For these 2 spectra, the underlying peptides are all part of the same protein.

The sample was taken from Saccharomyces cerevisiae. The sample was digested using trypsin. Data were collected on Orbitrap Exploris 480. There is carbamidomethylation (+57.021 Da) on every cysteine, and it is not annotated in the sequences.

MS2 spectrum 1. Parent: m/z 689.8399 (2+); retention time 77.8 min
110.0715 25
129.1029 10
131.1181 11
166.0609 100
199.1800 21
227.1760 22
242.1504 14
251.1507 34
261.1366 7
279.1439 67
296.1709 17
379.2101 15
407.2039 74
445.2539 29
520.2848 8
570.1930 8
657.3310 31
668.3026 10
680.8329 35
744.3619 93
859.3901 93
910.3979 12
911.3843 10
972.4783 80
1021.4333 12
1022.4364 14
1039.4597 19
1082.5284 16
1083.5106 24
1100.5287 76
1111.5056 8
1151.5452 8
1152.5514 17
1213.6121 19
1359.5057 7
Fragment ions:
y4 445.2539
y6 657.3310
y7 744.3619
y8 859.3901
y9 972.4783
y10 1100.5287
y11 1213.6121
b1 166.0609
b2 279.1439
b3 407.2039
b4 520.2848
y10-H2O 1082.5284
y10-NH3 1083.5106
b2-H2O 261.1366
a2 251.1507
a3 379.2101
precursor-H2O++ 680.8329
internal IQ 242.1504
immonium H 110.0715
Interpretation: (+27.99)-HIQIDSPDVNGR 85%

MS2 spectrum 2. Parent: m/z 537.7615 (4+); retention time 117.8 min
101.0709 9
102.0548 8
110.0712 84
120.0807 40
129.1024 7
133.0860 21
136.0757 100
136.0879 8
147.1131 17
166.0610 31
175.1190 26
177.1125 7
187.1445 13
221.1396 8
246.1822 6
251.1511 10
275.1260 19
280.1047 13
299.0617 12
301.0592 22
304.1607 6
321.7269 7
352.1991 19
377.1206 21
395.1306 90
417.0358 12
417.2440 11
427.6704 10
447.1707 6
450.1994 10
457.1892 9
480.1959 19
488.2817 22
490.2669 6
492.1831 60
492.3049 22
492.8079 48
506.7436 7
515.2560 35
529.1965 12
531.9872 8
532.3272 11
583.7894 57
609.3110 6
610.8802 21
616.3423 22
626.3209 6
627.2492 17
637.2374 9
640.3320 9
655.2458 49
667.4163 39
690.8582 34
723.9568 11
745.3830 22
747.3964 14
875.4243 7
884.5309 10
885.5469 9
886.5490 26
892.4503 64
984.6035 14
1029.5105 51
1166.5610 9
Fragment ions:
y1 175.1190
y2 304.1607
y3 417.2440
y4 488.2817
y5 616.3423
y6 745.3830
y7 892.4503
y8 1029.5105
y8++ 515.2560
y9 1166.5610
y9++ 583.7894
y10++ 640.3320
y11++ 690.8582
y12++ 747.3964
b1 166.0610
b2 280.1047
b3 395.1306
b4 492.1831
b5 655.2458
y7-NH3 875.4243
y8-NH3++ 506.7436
b3-H2O 377.1206
b5-H2O 637.2374
a5 627.2492
internal IH 251.1511
internal HH 275.1260
internal TIH 352.1991
immonium Q 101.0709
immonium E 102.0548
immonium H 110.0712
immonium F 120.0807
immonium Y 136.0757
Interpretation: (+27.99)-HNDPYITIHHFEQAIER 85%

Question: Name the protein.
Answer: Mitochondrial inner membrane m-AAA protease component YTA10 (AFG3, P39925).

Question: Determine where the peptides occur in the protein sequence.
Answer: HIQIDSPDVNGR (454-465), HNDPYITIHHFEQAIER (519-535).

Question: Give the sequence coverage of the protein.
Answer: Residues covered: 29; residues in the protein: 761; coverage: 4%.